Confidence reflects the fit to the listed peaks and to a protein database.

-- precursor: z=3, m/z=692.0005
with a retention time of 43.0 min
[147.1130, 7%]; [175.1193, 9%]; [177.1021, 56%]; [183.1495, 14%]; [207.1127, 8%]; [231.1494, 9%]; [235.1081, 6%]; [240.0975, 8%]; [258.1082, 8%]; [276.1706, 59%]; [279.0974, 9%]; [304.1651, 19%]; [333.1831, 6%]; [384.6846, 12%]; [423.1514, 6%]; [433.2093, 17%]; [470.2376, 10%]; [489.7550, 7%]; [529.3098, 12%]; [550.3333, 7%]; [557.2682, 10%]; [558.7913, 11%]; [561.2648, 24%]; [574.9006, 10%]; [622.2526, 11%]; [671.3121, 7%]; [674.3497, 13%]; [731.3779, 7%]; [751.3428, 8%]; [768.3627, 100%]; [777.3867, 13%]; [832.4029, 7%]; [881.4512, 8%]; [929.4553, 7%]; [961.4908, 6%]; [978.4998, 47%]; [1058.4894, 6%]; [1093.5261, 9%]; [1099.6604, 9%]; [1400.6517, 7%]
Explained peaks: 768.3627 y7 | 276.1706 a2 | 177.1021 a1 | 978.4998 y9 | 561.2648 b4 | 304.1651 b2 | 433.2093 b3 | 674.3497 b5 | 384.6846 y7^2 | 557.2682 y5 | 470.2376 y4 | 279.0974 internal YD | 1093.5261 y10 | 881.4512 y8 | 258.1082 internal EQ | 751.3428 y7-17 | 240.0975 internal EQ-18 | 147.1130 y1 | 489.7550 y9^2 | 1400.6517 y13 | 671.3121 y6 | 731.3779 b6 | 333.1831 y3 | 961.4908 y9-17 | 423.1514 internal GSYD
Proposed peptide: [Carbamidomethyl]-FVEQLGSYDPLPNSHGEK, 75%
Neutral mass: 2072.980 Da

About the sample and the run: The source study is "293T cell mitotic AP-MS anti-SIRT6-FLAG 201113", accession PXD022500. Material from Homo sapiens was analysed. The study asks how SIRT6 and the anaphase-promoting complex (APC/C) regulate each other during mitosis. HEK293T cells stably expressing FLAG-tagged SIRT6 or an empty vector were arrested in mitosis with paclitaxel, and anti-FLAG immunoprecipitates were analysed by affinity purification mass spectrometry to find SIRT6 interaction partners. Paclitaxel-arrested 293T cells lysed, anti-FLAG immunoprecipitation, SDS-PAGE, in-gel tryptic digestion; nano-LC C18 120 min gradient, Q Exactive HF-X DDA, ion trap CID MS/MS; Sequest HT/Proteome Discoverer and SAINT scoring. The sample: strain: HEK293T; material: cells; treatment: paclitaxel (mitotic arrest); time: mitosis; medium: DMEM with 10% fetal bovine serum; extract: anti-FLAG immunoprecipitation, in-gel digest. Enzymatic digestion was performed using trypsin. The peptide ions were fragmented by HCD.